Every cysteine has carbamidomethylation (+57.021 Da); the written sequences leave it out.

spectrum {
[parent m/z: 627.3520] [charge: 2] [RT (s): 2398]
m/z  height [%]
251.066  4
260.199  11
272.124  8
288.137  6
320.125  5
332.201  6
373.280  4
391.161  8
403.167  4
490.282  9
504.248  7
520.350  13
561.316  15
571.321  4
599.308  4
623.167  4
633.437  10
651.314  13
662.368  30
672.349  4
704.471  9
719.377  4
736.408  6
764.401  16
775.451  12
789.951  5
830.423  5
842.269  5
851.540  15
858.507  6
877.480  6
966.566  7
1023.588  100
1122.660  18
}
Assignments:
y2 260.199
int. VGD 272.124
b3 288.137
int. GDF 320.125
y3 373.280
int. GDFA 391.161
b4 403.167
y4 520.350
y5 633.437
y6 704.471
y7 851.540
y8 966.566
y9 1023.588
y10 1122.660
Call: MVGDFAIFLLK, 99%
Modified residues: none
Chemical formula: C61H96N12O14S
Mass error: +0.4 ppm
Explained intensity: 57%
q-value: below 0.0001
Order not shown by the fragments: L10-K11

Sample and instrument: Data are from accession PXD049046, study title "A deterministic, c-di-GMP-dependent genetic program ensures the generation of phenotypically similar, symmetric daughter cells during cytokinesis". Species: Myxococcus xanthus. The sample: material: cells; treatment: biotin 100 µM and cephalexin 35 µg/ml; time: 4 h; medium: 1% CTT liquid medium; extract: streptavidin enrichment of biotinylated proteins, on-bead tryptic digest. Cleavage enzyme: trypsin. Data were collected with HCD fragmentation on Orbitrap Exploris 480.